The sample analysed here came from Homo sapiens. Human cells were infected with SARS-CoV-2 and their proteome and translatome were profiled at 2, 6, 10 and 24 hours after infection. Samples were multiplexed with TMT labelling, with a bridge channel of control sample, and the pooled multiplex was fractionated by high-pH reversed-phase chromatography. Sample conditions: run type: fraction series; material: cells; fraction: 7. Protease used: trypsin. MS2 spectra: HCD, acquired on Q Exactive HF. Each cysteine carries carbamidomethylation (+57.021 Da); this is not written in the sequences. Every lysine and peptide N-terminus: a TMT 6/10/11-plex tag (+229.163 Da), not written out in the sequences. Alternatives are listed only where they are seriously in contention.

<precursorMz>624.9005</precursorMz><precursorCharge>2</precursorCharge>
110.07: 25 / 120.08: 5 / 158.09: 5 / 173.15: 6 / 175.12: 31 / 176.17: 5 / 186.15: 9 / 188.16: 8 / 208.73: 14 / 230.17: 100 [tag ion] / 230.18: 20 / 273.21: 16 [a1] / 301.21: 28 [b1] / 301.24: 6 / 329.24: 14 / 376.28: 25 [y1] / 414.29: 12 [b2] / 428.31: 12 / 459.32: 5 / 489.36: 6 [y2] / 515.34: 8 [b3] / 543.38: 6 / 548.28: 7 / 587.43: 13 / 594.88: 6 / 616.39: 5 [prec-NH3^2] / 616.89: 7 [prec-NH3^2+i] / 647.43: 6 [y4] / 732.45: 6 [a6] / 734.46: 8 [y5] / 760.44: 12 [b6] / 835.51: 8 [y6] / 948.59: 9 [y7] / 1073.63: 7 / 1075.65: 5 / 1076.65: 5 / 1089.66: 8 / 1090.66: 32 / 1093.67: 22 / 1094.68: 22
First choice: ALTSGTIK - firm
Mods: only the fixed ones; Formula: C50[13C]8H103N11[15N]2O16; Calculated monoisotopic mass: 1247.7855 Da; Error: +0.8 ppm; Matched intensity: 47%; Cleavages seen: 6 of 7; Protein match: Elongin-C (ELOC, Q15369); Taxon: Homo sapiens; Observed mass: 1247.786 Da; Order not fixed by the main ion series: G5-T6